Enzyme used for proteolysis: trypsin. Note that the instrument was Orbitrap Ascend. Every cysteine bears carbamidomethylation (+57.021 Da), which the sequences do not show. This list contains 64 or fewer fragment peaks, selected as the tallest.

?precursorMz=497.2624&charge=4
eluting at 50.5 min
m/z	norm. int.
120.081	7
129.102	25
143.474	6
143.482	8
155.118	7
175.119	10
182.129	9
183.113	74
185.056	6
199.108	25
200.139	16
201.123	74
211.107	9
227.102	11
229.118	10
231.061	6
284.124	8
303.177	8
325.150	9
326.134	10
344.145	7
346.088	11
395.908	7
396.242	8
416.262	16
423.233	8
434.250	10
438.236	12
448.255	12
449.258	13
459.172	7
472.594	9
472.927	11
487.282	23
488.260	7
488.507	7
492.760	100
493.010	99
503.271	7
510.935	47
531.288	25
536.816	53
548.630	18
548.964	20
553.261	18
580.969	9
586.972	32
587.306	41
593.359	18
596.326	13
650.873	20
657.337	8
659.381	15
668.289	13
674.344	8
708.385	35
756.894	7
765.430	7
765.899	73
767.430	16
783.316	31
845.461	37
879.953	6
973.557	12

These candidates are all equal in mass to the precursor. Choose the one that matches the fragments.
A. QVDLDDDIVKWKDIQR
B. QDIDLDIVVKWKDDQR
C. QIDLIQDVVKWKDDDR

Pick A, QVDLDDDIVKWKDIQR. The matched b and y ions number 21 for A, 3 for B and 1 for C.

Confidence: high, 99%
Matched peaks: y1 (175.119), y2 (303.177), y3 (416.262), y4 (531.288), y5 (659.381), y6 (845.461), y6^2+ (423.233), y7 (973.557), y7^2+ (487.282), y8^2+ (536.816), y9^2+ (593.359), y9^3+ (395.908), y10^2+ (650.873), y10^3+ (434.250), y11^2+ (708.385), y11^3+ (472.594), y12^2+ (765.899), y12^3+ (510.935), y13^3+ (548.630), y14^2+ (879.953), y14^3+ (586.972), y12-18^2+ (756.894), b2-17 (211.107), b3-18 (325.150), b3-17 (326.134), b4-18 (438.236), b5-18 (553.261), b6-18 (668.289), b7-18 (783.316), a2 (200.139), precursor-18^4+ (492.760), precursor-17^4+ (493.010), internal DL-28 (201.123), internal DL (229.118), internal DD (231.061), internal DLD (344.145), internal DDD (346.088), internal DLDD (459.172), y9^3+ isotope (396.242), y11^3+ isotope (472.927), y13^3+ isotope (548.964), y14^3+ isotope (587.306)